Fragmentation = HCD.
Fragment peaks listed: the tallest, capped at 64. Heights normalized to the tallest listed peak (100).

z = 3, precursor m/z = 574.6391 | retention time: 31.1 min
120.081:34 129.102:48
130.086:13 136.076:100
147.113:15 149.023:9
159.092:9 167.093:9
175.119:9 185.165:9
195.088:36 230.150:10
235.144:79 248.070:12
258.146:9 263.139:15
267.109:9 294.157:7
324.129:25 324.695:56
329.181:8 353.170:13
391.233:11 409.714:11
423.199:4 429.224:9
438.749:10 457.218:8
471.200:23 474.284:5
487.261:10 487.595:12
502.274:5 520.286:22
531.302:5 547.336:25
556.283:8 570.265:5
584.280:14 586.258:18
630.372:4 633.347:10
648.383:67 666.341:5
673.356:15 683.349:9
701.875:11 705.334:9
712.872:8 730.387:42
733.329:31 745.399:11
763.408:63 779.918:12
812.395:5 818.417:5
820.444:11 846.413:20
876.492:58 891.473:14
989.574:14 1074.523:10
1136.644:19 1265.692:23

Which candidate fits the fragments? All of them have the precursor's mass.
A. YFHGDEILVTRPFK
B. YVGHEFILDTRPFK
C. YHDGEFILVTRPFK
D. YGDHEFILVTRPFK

Answer: B
Matching b and y ions: 8 for A, 22 for B, 8 for C and 8 for D.

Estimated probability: 99%
Peak labels:
| m/z | ion |
|---|---|
| 120.08 | imm. F |
| 129.10 | y1-H2O |
| 130.09 | y1-NH3 |
| 136.08 | imm. Y |
| 147.11 | y1 |
| 167.09 | internal GH-CO |
| 195.09 | internal GH |
| 235.14 | a2 |
| 263.14 | b2 |
| 267.11 | internal HE |
| 294.16 | internal VGH |
| 324.13 | internal GHE |
| 324.70 | y5 2+ |
| 391.23 | y3 |
| 423.20 | internal VGHE |
| 429.22 | a4 |
| 438.75 | y7 2+ |
| 457.22 | b4 |
| 471.20 | internal GHEF |
| 487.26 | y12 3+ |
| 487.60 | y12 3+ iso1 |
| 502.27 | internal TRPF |
| 520.29 | y13 3+ |
| 547.34 | y4 |
| 586.26 | b5 |
| 630.37 | y5-H2O |
| 633.35 | y10 2+ |
| 648.38 | y5 |
| 666.34 | b11 2+ |
| 701.88 | y11 2+ |
| 705.33 | a6 |
| 730.39 | y12 2+ |
| 733.33 | b6 |
| 745.40 | y6-H2O |
| 763.41 | y6 |
| 779.92 | y13 2+ |
| 818.42 | a7 |
| 846.41 | b7 |
| 876.49 | y7 |
| 989.57 | y8 |
| 1074.52 | b9 |
| 1136.64 | y9 |
| 1265.69 | y10 |